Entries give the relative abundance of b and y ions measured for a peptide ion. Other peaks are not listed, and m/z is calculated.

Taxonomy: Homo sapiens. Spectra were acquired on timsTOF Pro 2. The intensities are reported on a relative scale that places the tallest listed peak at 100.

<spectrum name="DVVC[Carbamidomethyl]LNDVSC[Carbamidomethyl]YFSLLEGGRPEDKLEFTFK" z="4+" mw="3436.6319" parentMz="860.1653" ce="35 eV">
<mz>1262.115 1057.052 940.002 587.286 474.202 983.518 915.424 826.918 1325.550 762.396</mz>
<abundance>100.0 58.3 57.3 46.0 43.1 37.5 36.5 34.6 26.1 5.2</abundance>
<ion>"y21++" "y18++" "y16++" "b5" "b4" "y17++" "b8" "y14++" "b11" "y13++"</ion>
</spectrum>

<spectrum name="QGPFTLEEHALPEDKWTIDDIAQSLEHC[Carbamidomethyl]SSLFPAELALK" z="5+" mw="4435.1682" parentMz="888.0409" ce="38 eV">
<mz>555.764 773.383 741.451 901.461 371.229 1172.578 331.234 520.246 1279.644 965.491 573.361 1057.551 612.306 644.398 736.882 1115.065 888.519 902.425 1335.698 1110.521 1001.009 1001.603</mz>
<abundance>100.0 76.9 76.4 68.7 64.8 61.5 53.9 53.3 53.3 48.3 47.8 44.5 41.7 41.7 41.2 33.0 32.4 32.4 29.1 24.7 20.3 12.1</abundance>
<ion>"b10++" "b7" "y7" "y16++" "y7++" "y21++" "y3" "b9++" "y23++" "y17++" "y5" "y19++" "b11++" "y6" "y13++" "y20++" "y8" "b8" "y12" "b10" "y18++" "y9"</ion>
</spectrum>

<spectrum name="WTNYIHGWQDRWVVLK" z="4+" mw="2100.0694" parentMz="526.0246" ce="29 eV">
<mz>643.854 850.457 651.289 458.274 872.405 871.913 260.197 522.303 359.265 768.925 458.334 565.241 921.447 678.325 712.383 615.343 729.339 815.383 1229.679 1286.700 1043.600</mz>
<abundance>100.0 72.3 71.8 62.5 59.9 58.2 55.5 52.0 51.6 45.8 44.9 42.3 40.1 37.9 36.6 33.0 30.4 22.9 21.6 15.9 4.8</abundance>
<ion>"y10++" "y13++" "b10++" "y7++" "b7" "b13++" "y2" "y8++" "y3" "y12++" "y4" "b4" "b14++" "b5" "y11++" "y9++" "b11++" "b6" "y9" "y10" "y8"</ion>
</spectrum>

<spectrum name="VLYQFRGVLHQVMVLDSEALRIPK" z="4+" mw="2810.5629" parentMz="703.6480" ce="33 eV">
<mz>720.909 538.816 868.480 697.472 735.921 244.166 357.250 786.429 376.223 571.332 671.375 1058.056 892.506 963.541 514.790 686.387 607.346 620.867 864.473 950.019 626.435 799.950 835.964 1141.658 913.547 826.515 993.535 1076.625 1341.743 1470.835 1028.573 1240.726 1213.684 974.556 513.351 457.277</mz>
<abundance>100.0 72.3 67.9 67.0 64.6 58.3 56.9 56.4 54.1 51.7 50.2 46.4 45.9 45.9 45.5 45.5 44.5 44.5 44.0 44.0 43.5 43.1 40.7 40.7 36.4 34.0 31.6 29.7 29.2 26.8 24.9 23.4 23.0 17.2 15.8 9.1</abundance>
<ion>"b12++" "b9++" "y15++" "y6" "y13++" "y2" "y3" "b13++" "b3" "y10++" "b11++" "b18++" "b15++" "b8" "y9++" "y12++" "b10++" "y11++" "b7" "b16++" "y5" "y14++" "b14++" "y10" "y8" "y7" "b17++" "b9" "b11" "y13" "y9" "y11" "b10" "y17++" "y4" "y8++"</ion>
</spectrum>

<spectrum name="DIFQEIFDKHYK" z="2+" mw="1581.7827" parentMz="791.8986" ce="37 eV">
<mz>1207.611 575.330 504.245 690.357 633.288 447.235 746.372 950.509 310.176 376.187 837.425 1008.467 1354.679 1079.552</mz>
<abundance>100.0 68.9 67.6 62.8 62.2 59.5 58.8 51.4 48.0 45.9 45.9 41.9 41.9 27.7</abundance>
<ion>"y9" "y4" "b4" "y5" "b5" "y3" "b6" "y7" "y2" "b3" "y6" "b8" "y10" "y8"</ion>
</spectrum>

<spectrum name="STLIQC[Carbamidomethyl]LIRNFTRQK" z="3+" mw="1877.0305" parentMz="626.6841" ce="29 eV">
<mz>788.941 588.354 845.483 302.171 531.812 732.399 543.310 866.470 668.369 532.320 724.390 703.344 793.432 415.255 543.314 475.270</mz>
<abundance>100.0 61.3 61.3 50.0 43.3 40.5 37.7 35.6 24.5 21.5 20.3 14.7 13.8 11.0 11.0 8.6</abundance>
<ion>"y12++" "y9++" "y13++" "b3" "y8++" "y11++" "b9++" "b14++" "y10++" "y4" "b12++" "b6" "y6" "b4" "b5" "y7++"</ion>
</spectrum>

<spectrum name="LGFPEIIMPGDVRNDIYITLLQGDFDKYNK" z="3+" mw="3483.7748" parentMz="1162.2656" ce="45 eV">
<mz>1108.571 261.156 1186.140 1292.656 986.458 1414.718 657.361 770.445 1358.176 901.485 1227.600 1471.260 1554.816</mz>
<abundance>100.0 71.9 59.5 53.6 52.9 51.6 41.2 37.3 35.3 34.6 33.3 30.1 17.7</abundance>
<ion>"y18++" "y2" "b21++" "y22++" "y8" "y24++" "b6" "b7" "y23++" "b8" "y10" "y25++" "y13"</ion>
</spectrum>

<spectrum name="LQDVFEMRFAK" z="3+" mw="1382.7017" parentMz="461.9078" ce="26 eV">
<mz>391.205 464.739 571.787 928.471 242.150 357.177 521.319 652.360 1027.539 1142.566 781.403 863.397</mz>
<abundance>100.0 57.9 55.0 53.1 37.8 33.5 32.5 32.1 28.7 24.4 20.6 4.3</abundance>
<ion>"y6++" "y7++" "y9++" "y7" "b2" "b3" "y4" "y5" "y8" "y9" "y6" "b7"</ion>
</spectrum>

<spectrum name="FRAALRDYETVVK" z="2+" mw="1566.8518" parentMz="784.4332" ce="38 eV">
<mz>715.436 830.463 446.297 738.403 559.335 1009.531 1122.569</mz>
<abundance>100.0 86.8 70.8 67.0 61.3 8.5 8.5</abundance>
<ion>"b6" "b7" "y4" "y6" "b5" "y8" "b9"</ion>
</spectrum>

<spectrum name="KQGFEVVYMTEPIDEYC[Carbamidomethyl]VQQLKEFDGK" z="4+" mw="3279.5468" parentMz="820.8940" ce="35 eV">
<mz>984.972 546.788 836.451 676.337 822.390 466.230 590.293 1100.017 1223.059 723.367 1049.494 936.446 879.904 964.510 595.272 1092.568 1191.637</mz>
<abundance>100.0 92.4 85.5 77.2 76.6 70.4 61.4 61.4 61.4 59.3 54.5 51.7 40.0 40.0 36.5 14.5 12.4</abundance>
<ion>"y16++" "y9++" "y7" "y11++" "y13++" "y4" "b5" "y18++" "b20++" "y6" "y17++" "y15++" "y14++" "y8" "y5" "y9" "y10"</ion>
</spectrum>

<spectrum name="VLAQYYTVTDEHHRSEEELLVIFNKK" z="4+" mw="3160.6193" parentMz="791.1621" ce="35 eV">
<mz>1062.048 275.208 649.403 1112.572 284.197 536.319 575.319 412.255 861.556 748.472 738.382 1232.725</mz>
<abundance>100.0 65.3 64.6 64.1 55.7 54.5 50.3 35.9 34.7 32.9 31.1 19.8</abundance>
<ion>"y17++" "y2" "y5" "y18++" "b3" "y4" "b5" "b4" "y7" "y6" "b6" "y10"</ion>
</spectrum>

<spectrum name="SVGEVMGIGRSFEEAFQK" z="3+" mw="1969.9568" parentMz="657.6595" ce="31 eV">
<mz>892.935 799.903 684.849 750.369 751.362 373.172 599.796 656.338 864.425 1198.585 422.240 775.369 275.171 942.470 603.281 472.240 1311.669 244.129 493.277 898.430 773.386 1368.691 622.320 571.285 660.302 985.463</mz>
<abundance>100.0 31.9 30.2 21.9 19.8 16.9 10.5 10.3 8.6 7.5 7.2 6.6 6.6 5.7 5.3 4.9 4.9 4.7 4.3 3.9 3.0 2.3 1.6 1.3 1.2 1.2</abundance>
<ion>"y16++" "y14++" "y12++" "y13++" "y6" "b4" "y10++" "y11++" "y15++" "y10" "y3" "b15++" "y2" "y17++" "b6" "b5" "y11" "b3" "y4" "y7" "b8" "y12" "y5" "y9++" "b7" "y8"</ion>
</spectrum>

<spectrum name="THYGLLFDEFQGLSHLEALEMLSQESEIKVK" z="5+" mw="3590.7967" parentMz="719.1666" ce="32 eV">
<mz>685.367 487.360 538.756 459.199 646.350 580.830 1036.041 1047.568 960.536 947.462 572.283 616.403 1076.505 832.477 832.435 703.435</mz>
<abundance>100.0 82.1 80.9 71.0 67.3 53.7 52.5 51.2 47.5 46.9 45.1 43.8 42.0 22.8 15.4 14.8</abundance>
<ion>"b6" "y4" "b9++" "b4" "y11++" "y10++" "y18++" "y9" "y8" "b8" "b5" "y5" "b9" "y7" "b7" "y6"</ion>
</spectrum>

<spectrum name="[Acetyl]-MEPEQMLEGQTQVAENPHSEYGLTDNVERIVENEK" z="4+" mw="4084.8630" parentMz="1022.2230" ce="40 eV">
<mz>1016.537 303.101 788.295 1272.104 779.907 889.950 1172.064 1316.550 657.255 1115.043 615.328 1030.422 901.379 529.196 1528.731 1593.253 954.471 1543.677</mz>
<abundance>100.0 85.8 81.3 67.9 67.2 65.7 65.7 65.7 63.4 61.2 56.7 53.7 53.0 47.8 47.8 41.8 26.1 24.6</abundance>
<ion>"y8" "b2" "b6" "y22++" "y13++" "y15++" "y20++" "b11" "b5" "y19++" "y10++" "b8" "b7" "b4" "y27++" "y28++" "y16++" "b13"</ion>
</spectrum>